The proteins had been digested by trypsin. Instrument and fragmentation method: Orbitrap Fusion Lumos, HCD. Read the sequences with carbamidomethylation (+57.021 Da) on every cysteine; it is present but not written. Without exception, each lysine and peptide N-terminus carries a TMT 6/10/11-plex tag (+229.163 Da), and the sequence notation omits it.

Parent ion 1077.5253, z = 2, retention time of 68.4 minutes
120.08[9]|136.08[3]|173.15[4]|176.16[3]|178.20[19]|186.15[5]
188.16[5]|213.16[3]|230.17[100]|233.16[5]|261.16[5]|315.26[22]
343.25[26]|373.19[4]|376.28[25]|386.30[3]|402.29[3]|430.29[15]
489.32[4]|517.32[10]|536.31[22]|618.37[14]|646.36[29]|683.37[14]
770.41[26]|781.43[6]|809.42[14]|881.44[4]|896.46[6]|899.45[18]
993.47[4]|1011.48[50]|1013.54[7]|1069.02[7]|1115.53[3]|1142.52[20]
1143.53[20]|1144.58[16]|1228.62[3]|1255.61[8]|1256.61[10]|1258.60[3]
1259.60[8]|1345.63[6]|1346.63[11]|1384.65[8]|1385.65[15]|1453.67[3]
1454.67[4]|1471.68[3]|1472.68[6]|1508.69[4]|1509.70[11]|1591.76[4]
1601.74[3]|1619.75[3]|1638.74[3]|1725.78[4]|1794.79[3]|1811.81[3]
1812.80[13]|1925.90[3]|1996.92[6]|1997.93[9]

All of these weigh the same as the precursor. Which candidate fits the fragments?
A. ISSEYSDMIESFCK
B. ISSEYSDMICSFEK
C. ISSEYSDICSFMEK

A, peptide ISSEYSDMIESFCK. Matched fragment ions of the b and y series: 20 for A, 15 for B and 12 for C.

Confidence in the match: 0.99
Labelled peaks:
intact tag: 230.17
b7: 1011.48
b4: 646.36
y4: 770.41
b1: 343.25
y1: 376.28
a1: 315.26
y2: 536.31
b8 isotope: 1143.53
b8: 1142.52
y5: 899.45
b2: 430.29
b5: 809.42
a4: 618.37
y3: 683.37
b9 isotope: 1256.61
b3: 517.32
F immonium: 120.08
b10: 1384.65
b9: 1255.61
p-NH3++: 1069.02
b6: 896.46
y9: 1345.63
a5: 781.43
b11-H2O isotope: 1454.67
a3: 489.32
b7-H2O: 993.47
y5-H2O: 881.44
y10: 1508.69
y8: 1258.60
y13: 1811.81
b11: 1471.68
y13-NH3: 1794.79
Y immonium: 136.08
b11-H2O: 1453.67
a2: 402.29